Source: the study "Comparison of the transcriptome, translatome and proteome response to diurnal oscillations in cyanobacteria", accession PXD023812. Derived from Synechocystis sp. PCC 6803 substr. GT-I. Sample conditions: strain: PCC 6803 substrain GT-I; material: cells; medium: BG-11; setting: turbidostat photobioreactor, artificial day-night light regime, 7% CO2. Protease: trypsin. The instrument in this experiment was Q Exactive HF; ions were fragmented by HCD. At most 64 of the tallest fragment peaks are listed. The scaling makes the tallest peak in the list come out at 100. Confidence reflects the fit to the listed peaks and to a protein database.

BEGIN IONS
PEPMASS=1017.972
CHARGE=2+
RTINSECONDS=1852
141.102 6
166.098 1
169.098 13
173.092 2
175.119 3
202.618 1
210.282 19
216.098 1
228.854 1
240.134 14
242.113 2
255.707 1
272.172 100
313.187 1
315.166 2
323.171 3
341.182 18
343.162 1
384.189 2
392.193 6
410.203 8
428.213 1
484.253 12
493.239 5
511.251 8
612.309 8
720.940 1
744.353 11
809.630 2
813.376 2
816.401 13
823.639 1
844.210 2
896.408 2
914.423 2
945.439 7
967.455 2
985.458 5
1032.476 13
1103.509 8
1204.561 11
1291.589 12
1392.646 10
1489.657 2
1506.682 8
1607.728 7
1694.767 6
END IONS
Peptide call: [Delta:H(2)C(2)]-AAATSTNTSTASEGFQPDPR (0.80)
Interpreted peaks: 141.102 a2, 169.098 b2, 173.092 internal AT, 175.119 y1, 216.098 internal TN, 240.134 b3, 272.172 y2, 313.187 a4, 323.171 b4-H2O, 341.182 b4, 410.203 b5-H2O, 428.213 b5, 484.253 y4, 511.251 b6-H2O, 612.309 y5, 744.353 b8, 813.376 b9-H2O, 816.401 y7, 914.423 b10-H2O, 945.439 y8, 985.458 b11-H2O, 1032.476 y9, 1103.509 y10, 1204.561 y11, 1291.589 y12, 1392.646 y13, 1489.657 y14-NH3, 1506.682 y14, 1607.728 y15, 1694.767 y16